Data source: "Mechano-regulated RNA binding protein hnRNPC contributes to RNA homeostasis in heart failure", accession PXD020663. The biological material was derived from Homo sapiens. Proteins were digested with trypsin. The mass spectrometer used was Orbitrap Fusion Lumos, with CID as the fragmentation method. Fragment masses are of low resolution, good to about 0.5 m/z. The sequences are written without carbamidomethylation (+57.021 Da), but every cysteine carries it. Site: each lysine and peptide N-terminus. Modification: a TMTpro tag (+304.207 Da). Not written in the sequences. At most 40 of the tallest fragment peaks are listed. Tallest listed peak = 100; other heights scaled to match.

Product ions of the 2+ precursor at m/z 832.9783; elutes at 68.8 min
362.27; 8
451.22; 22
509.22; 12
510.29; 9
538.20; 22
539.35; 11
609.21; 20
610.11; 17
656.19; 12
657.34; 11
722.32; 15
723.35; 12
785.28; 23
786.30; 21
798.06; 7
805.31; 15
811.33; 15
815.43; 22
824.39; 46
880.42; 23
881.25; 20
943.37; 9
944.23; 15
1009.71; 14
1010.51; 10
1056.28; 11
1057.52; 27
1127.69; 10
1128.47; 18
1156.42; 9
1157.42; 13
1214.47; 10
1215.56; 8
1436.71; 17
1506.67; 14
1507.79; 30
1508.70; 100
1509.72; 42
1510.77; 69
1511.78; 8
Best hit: GFFEGTIASK [99%]
Molecular formula: C65[13C]14H123N13[15N]4O21 | Theoretical neutral mass: 1663.9431 Da | Mass error: -0.6 ppm | Share of listed intensity explained: 26% | Bonds covered: 8 of 9 | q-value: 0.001 | From protein: Coatomer subunit alpha (COPA, P53621) | Protein positions: 816-825 | Organism: Homo sapiens | Residues the ladder does not order: G5-T6
Peak labels: 451.22 = y_1, 538.20 = y_2, 609.21 = y_3, 722.32 = y_4, 880.42 = y_6, 1156.42 = y_8, 362.27 = b_1, 509.22 = b_2, 656.19 = b_3, 785.28 = b_4, 943.37 = b_6, 1214.47 = b_9, 805.31 = y_5-H2O, 1215.56 = b_9 isotope